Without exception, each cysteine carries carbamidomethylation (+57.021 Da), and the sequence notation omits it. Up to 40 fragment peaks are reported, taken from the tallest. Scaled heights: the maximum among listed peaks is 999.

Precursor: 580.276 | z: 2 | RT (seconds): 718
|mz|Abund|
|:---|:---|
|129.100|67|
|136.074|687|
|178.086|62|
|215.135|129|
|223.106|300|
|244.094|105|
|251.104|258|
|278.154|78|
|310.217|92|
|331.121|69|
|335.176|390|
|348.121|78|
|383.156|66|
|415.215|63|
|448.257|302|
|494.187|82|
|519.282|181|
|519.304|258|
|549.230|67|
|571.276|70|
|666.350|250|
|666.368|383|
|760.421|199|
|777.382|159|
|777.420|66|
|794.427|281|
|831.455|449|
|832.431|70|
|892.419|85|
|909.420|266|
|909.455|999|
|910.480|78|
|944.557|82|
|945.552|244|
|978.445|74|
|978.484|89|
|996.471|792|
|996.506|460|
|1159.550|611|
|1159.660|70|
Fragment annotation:
y2 +MK 278.154
y3 +G 335.176
y4 +L 448.257
y5 +A 519.304
y6 +F 666.368
y7 +Q 794.427
y8 +D 909.455
y9 +S 996.471
b2 +YS 251.104
b4 +DQ 494.187
y8-NH3 892.419
y9-H2O 978.484
b3-H2O 348.121
a2 223.106
precursor-H2O++ 571.276
precursor 1159.550
internal-DQ 244.094
immonium Y 136.074
Peptide: YSDQFALGMK
Confidence: 99%
Matched intensity: 64%; Cleavages seen: 8 of 9; Precursor neutral mass: 1158.537 Da; Order taken from the database: M9-K10

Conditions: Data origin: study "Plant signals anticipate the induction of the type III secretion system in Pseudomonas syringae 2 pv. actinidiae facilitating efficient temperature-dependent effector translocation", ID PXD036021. The sample under study is from Pseudomonas syringae. Recorded for this sample: material: culture supernatant (secretome); medium: hrp-inducing minimal medium (HIM). Peptides were produced with trypsin as the protease. The spectra were recorded on TripleTOF 5600.